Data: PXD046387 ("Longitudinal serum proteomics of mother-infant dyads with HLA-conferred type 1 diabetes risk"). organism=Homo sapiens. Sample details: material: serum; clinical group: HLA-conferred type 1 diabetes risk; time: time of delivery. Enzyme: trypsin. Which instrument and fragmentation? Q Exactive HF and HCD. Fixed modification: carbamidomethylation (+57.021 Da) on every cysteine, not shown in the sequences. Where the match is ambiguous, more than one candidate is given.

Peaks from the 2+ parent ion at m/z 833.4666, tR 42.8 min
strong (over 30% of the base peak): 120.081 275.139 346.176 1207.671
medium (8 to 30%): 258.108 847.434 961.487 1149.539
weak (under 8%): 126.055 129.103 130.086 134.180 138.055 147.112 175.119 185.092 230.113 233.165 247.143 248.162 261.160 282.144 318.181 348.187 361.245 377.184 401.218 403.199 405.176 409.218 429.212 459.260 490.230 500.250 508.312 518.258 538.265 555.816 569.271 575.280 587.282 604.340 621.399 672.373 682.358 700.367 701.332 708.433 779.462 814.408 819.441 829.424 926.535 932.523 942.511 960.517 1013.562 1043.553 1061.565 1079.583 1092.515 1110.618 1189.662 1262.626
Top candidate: [+27.9949]-VFAIPPSFASIFLTK 0.85; or something else 0.15
Modifications: formylation on the N-terminus
Formula: C83H124N16O20
Theoretical neutral mass: 1664.9178 Da
Precursor error: +0.5 ppm
Bonds covered: 13 of 14
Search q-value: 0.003
Observed mass: 1664.919 Da
Residues whose order the peaks leave open: V1-F2
Annotation: imm(F) at 120.081, y1-H2O at 129.103, y1-NH3 at 130.086, y1 at 147.112, PS internal at 185.092, IF-CO internal at 233.165, a2 at 247.143, y2 at 248.162, IF internal at 261.160, b2 at 275.139, PPS internal at 282.144, a3 at 318.181, b3 at 346.176, y3 at 361.245, PSFA internal at 403.199, PPSF internal at 429.212, b4 at 459.260, PSFAS internal at 490.230, PPSFA internal at 500.250, y4 at 508.312, y10++ at 555.816, PPSFAS internal at 587.282, y11++ at 604.340, y5 at 621.399, y6 at 708.433, y7 at 779.462, y8 at 926.535, y9 at 1013.562, y10 at 1110.618, y11-H2O at 1189.662, y11 at 1207.671